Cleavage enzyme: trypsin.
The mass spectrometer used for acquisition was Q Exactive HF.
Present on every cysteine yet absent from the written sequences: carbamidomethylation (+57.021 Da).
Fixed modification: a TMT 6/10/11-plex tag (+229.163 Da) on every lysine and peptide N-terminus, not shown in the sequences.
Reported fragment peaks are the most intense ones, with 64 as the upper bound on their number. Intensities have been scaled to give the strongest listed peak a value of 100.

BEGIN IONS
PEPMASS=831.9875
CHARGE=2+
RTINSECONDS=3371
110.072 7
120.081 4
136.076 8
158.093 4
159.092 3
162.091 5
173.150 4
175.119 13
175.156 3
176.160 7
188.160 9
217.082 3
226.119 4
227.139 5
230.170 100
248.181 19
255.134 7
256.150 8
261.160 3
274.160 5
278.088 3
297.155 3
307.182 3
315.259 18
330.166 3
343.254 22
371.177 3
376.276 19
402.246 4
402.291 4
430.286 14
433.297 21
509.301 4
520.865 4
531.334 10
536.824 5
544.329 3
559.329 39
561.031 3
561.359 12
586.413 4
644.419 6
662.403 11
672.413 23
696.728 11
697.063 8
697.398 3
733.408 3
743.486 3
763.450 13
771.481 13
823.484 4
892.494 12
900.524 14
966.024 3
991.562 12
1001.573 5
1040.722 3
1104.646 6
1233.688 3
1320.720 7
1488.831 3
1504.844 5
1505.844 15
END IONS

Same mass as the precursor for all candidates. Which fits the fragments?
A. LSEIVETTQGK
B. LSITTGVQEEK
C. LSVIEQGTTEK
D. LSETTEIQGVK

(A)
Matched b and y ions stand at 17 for A, 6 for B, 7 for C and 7 for D.

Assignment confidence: firm
Peaks accounted for: 376.276 = y1, 433.297 = y2, 561.359 = y3, 662.403 = y4, 763.450 = y5, 892.494 = y6, 991.562 = y7, 1104.646 = y8, 1233.688 = y9, 1320.720 = y10, 343.254 = b1, 430.286 = b2, 559.329 = b3, 672.413 = b4, 771.481 = b5, 900.524 = b6, 1001.573 = b7, 544.329 = y3-NH3, 315.259 = a1, 402.291 = a2, 531.334 = a3, 644.419 = a4, 743.486 = a5, 217.082 = int(SE), 330.166 = int(SEI), 230.170 = cleaved tag